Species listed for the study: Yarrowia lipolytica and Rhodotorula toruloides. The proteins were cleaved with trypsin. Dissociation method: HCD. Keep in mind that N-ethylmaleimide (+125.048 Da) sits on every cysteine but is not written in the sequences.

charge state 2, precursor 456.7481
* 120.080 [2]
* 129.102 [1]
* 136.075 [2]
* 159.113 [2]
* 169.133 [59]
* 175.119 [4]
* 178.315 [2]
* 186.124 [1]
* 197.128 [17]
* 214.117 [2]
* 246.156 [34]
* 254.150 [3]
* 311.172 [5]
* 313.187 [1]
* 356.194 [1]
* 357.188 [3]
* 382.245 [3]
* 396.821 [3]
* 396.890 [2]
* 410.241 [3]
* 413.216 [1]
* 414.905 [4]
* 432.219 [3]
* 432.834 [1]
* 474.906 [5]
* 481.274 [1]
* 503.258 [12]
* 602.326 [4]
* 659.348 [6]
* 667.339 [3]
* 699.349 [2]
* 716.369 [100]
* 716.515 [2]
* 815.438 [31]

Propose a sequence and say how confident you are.
PVGGVAADAR [99%]

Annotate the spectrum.
169.133: a2; 175.119: y1; 197.128: b2; 214.117: VGG internal; 246.156: y2; 254.150: b3; 311.172: b4; 313.187: VGGV internal; 382.245: a5; 410.241: b5; 432.219: y4; 481.274: b6; 503.258: y5; 602.326: y6; 659.348: y7; 667.339: b8; 699.349: y8-NH3; 716.369: y8; 815.438: y9

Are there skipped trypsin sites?
No.

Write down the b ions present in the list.
b2, b3, b4, b5, b6 and b8.

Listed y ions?
y1, y2, y4, y5, y6, y7, y8 and y9.